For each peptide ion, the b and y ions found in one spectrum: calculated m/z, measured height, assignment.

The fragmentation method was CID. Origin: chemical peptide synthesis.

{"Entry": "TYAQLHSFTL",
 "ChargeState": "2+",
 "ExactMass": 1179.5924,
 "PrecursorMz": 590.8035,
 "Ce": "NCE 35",
 "Mz": [233.15, 265.12, 336.16, 359.20, 380.22, 401.20, 423.23, 458.75, 464.21, 467.25, 474.73, 525.26, 540.28, 577.30, 604.31, 714.36, 717.39, 801.39, 845.45, 916.49, 948.46, 1049.51],
 "abundance": [45.0, 33.7, 10.9, 1.4, 2.6, 2.4, 1.8, 10.6, 6.6, 10.3, 12.8, 100.0, 8.4, 12.8, 22.0, 24.3, 19.7, 5.1, 18.3, 91.3, 74.0, 29.8],
 "ion": ["y2", "b2", "b3", "y6^2+", "y3", "b7^2+", "y7^2+", "y8^2+", "b4", "y4", "b8^2+", "b9^2+", "y9^2+", "b5", "y5", "b6", "y6", "b7", "y7", "y8", "b8", "b9"]}

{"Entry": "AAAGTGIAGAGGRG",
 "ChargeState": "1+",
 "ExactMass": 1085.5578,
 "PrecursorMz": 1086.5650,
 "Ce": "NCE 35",
 "Mz": [346.18, 372.19, 417.22, 429.21, 474.24, 542.29, 545.28, 613.33, 658.36, 670.35, 715.38, 741.39, 798.41, 816.43, 855.43, 873.45, 944.49, 1011.53, 1015.53],
 "abundance": [4.1, 2.1, 4.3, 1.9, 10.8, 3.5, 12.9, 2.5, 8.7, 4.5, 23.5, 8.1, 16.6, 12.9, 2.6, 19.7, 19.4, 100.0, 9.0],
 "ion": ["y4", "b5", "y5", "b6", "y6", "b7", "y7", "b8", "y8", "b9", "y9", "b10", "b11", "y10", "b12", "y11", "y12", "b13", "y13"]}

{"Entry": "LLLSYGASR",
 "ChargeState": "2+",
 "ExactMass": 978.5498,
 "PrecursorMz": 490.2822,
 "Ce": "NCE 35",
 "Mz": [175.12, 227.18, 262.15, 277.14, 320.66, 333.19, 340.26, 377.20, 390.21, 427.29, 433.74, 553.27, 590.35, 640.30, 647.38, 718.41, 753.39, 805.45, 866.47],
 "abundance": [0.7, 38.7, 3.3, 0.7, 0.1, 2.8, 12.4, 10.8, 26.0, 8.5, 1.6, 20.7, 8.6, 46.2, 1.3, 2.0, 100.0, 0.9, 3.5],
 "ion": ["y1", "b2", "y2", "y5^2+", "y6^2+", "y3", "b3", "y7^2+", "y4", "b4", "y8^2+", "y5", "b5", "y6", "b6", "b7", "y7", "b8", "y8"]}

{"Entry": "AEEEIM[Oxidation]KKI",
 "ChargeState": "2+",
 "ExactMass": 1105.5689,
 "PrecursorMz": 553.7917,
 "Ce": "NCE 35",
 "Mz": [201.09, 260.20, 268.17, 330.13, 388.29, 389.23, 424.20, 453.75, 459.17, 488.24, 518.27, 535.33, 572.26, 648.41, 719.29, 777.45, 847.39, 906.50, 975.48, 1035.54],
 "abundance": [42.8, 22.1, 0.2, 15.7, 24.3, 12.8, 0.8, 100.0, 23.1, 73.9, 29.8, 47.5, 15.8, 31.8, 14.9, 29.3, 19.9, 33.7, 9.8, 0.4],
 "ion": ["b2", "y2", "y4^2+", "b3", "y3", "y6^2+", "b7^2+", "y7^2+", "b4", "b8^2+", "y8^2+", "y4", "b5", "y5", "b6", "y6", "b7", "y7", "b8", "y8"]}

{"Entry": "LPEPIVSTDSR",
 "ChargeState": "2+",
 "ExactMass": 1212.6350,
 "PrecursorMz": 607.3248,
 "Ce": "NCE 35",
 "Mz": [175.12, 211.14, 262.15, 283.13, 332.67, 340.19, 377.18, 389.21, 437.24, 437.74, 478.23, 502.26, 550.78, 565.26, 649.39, 664.33, 736.42, 777.41, 837.47, 874.46, 952.50, 1003.51, 1039.53, 1100.56],
 "abundance": [0.4, 7.7, 45.4, 0.1, 0.1, 21.1, 2.1, 1.0, 1.7, 19.5, 5.8, 3.7, 50.5, 36.0, 6.9, 20.3, 1.1, 5.1, 0.6, 100.0, 53.3, 19.9, 0.3, 2.4],
 "ion": ["y1", "b2", "y2", "y5^2+", "y6^2+", "b3", "y3", "y7^2+", "b4", "y8^2+", "y4", "y9^2+", "y10^2+", "y5", "b6", "y6", "b7", "y7", "b8", "y8", "b9", "y9", "b10", "y10"]}